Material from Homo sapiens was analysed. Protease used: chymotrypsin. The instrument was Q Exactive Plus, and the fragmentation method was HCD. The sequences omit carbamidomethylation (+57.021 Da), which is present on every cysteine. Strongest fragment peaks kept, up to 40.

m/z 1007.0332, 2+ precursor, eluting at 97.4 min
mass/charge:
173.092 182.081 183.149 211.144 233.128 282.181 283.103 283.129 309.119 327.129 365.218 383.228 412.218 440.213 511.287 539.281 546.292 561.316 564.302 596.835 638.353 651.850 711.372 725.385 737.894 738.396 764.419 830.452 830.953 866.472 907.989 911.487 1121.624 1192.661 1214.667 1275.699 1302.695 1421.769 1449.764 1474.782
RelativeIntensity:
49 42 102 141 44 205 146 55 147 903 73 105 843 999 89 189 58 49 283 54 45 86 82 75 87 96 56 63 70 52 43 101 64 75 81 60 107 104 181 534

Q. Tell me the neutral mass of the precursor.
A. The calculation (m/z − 1.00728) × 2 returns 2012.052 Da.

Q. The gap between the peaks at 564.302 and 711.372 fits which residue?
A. A residue mass of 147.068, that of phenylalanine (F), matches the observed gap of 147.070.

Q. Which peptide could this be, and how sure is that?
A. (pyro)-QTNLVPYPRIHFPLATY (prob. 99%)

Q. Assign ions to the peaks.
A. 182.081: y1, 283.129: y2, 564.302: y5, 711.372: y6, 1214.667: y10, 1474.782: y12, 737.894: y12^2, 327.129: b3, 440.213: b4, 539.281: b5, 1302.695: b11, 651.850: b11^2, 1449.764: b12, 725.385: b12^2, 830.452: b14^2, 546.292: y5-H2O, 309.119: b3-H2O, 907.989: b16-NH3^2, 412.218: a4, 511.287: a5, 1421.769: a12, 173.092: int(AT), 183.149: int(PL-CO), 211.144: int(PL), 282.181: int(PLA), 383.228: int(PLAT), 764.419: int(PYPRIH), 738.396: y12^2 13C, 830.953: b14^2 13C

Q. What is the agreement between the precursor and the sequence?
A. By calculation the m/z is 1007.0333, which means an error of -0.1 ppm.